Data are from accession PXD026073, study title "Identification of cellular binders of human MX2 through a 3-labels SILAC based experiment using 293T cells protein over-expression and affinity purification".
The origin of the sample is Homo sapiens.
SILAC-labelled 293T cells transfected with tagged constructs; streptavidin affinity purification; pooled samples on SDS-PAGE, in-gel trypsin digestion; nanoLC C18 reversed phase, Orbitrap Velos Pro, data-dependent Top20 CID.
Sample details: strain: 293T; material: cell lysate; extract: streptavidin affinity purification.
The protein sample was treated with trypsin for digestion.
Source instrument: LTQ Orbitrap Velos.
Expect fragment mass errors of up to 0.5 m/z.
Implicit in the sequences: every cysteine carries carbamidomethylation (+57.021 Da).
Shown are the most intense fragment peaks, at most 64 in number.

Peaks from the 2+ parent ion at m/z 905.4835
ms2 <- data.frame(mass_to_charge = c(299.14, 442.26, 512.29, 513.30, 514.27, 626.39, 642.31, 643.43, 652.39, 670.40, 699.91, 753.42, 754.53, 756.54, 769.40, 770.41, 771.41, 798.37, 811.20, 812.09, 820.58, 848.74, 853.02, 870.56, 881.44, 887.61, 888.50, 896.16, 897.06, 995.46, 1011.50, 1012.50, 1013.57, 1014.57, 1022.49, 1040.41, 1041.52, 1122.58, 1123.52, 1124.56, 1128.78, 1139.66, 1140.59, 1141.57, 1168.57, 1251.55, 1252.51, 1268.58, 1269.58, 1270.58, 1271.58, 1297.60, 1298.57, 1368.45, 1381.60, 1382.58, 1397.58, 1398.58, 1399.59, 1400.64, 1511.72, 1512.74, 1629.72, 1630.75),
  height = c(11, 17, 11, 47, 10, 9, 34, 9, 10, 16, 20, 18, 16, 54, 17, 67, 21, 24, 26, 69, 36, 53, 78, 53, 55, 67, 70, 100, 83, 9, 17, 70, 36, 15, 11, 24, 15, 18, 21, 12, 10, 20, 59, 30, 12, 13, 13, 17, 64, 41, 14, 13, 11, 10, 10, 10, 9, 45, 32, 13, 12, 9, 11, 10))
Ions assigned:
m/z 442.26: y3
m/z 513.30: y4
m/z 642.31: y5
m/z 770.41: y6
m/z 1012.50: y8
m/z 1140.59: y9
m/z 1269.58: y10
m/z 1398.58: y11
m/z 699.91: y11^2
m/z 1511.72: y12
m/z 756.54: y12^2
m/z 820.58: y13^2
m/z 848.74: y14^2
m/z 299.14: b3
m/z 670.40: b6
m/z 798.37: b7
m/z 1040.41: b9
m/z 1168.57: b10
m/z 1297.60: b11
m/z 1629.72: b14
m/z 753.42: y6-17
m/z 995.46: y8-17
m/z 1122.58: y9-18
m/z 1123.52: y9-17
m/z 1251.55: y10-18
m/z 626.39: y10-18^2
m/z 1381.60: y11-17
m/z 652.39: b6-18
m/z 1022.49: b9-18
m/z 896.16: parent-18^2
m/z 514.27: y4 iso1
m/z 643.43: y5 iso1
m/z 771.41: y6 iso1
m/z 1013.57: y8 iso1
m/z 1041.52: b9 iso1
m/z 1124.56: y9-17 iso1
m/z 1141.57: y9 iso1
m/z 1270.58: y10 iso1
m/z 1298.57: b11 iso1
m/z 1382.58: y11-17 iso1
m/z 1399.59: y11 iso1
m/z 1512.74: y12 iso1
m/z 1630.75: b14 iso1
Best hit: IGQLEEQLEQEAK[+4.0251]ER[+6.0201]
Posterior probability: 0.99
Modified residues: a SILAC label on K13 and a heavy SILAC label on R15
Elemental formula: C69[13C]6H122[2H]4N22O29
Bonds covered: 12 of 14
Species: Homo sapiens
Precursor neutral mass: 1808.952 Da
Order not shown by the fragments: L8-E9, K13-E14